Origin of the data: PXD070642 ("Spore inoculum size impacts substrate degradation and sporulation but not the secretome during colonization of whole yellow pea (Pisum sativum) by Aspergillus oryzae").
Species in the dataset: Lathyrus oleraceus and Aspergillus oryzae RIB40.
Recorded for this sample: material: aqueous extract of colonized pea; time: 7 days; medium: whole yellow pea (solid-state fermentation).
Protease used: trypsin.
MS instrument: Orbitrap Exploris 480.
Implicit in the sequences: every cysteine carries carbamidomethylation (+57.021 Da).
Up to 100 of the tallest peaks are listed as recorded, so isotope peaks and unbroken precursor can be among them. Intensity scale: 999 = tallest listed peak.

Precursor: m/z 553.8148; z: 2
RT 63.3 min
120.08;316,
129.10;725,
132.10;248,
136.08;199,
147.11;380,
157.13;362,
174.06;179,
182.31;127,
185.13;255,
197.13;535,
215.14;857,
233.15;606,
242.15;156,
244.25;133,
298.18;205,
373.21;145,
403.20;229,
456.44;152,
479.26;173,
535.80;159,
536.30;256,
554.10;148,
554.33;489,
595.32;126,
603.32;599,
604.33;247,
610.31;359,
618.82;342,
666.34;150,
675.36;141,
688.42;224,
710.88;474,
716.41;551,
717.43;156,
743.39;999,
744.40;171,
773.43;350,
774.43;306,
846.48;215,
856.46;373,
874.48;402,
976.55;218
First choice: RLGEFIGTTL
Certainty: confident
Modified residues: none
Chemical formula: C50H83N13O15
Theoretical neutral mass: 1105.6132 Da
Neutral mass: 1105.615 Da
Peak identities: y2-H2O+ at 215.14, y2+ at 233.15, b5+ at 603.32, b6+ at 716.41, b8+ at 874.48, b8-H2O+ at 856.46, b7+ at 773.43, F immonium at 120.08, b7+ isotope at 774.43, y1+ at 132.10, a8+ at 846.48, b9-H2O++ at 479.26, y4-H2O+ at 373.21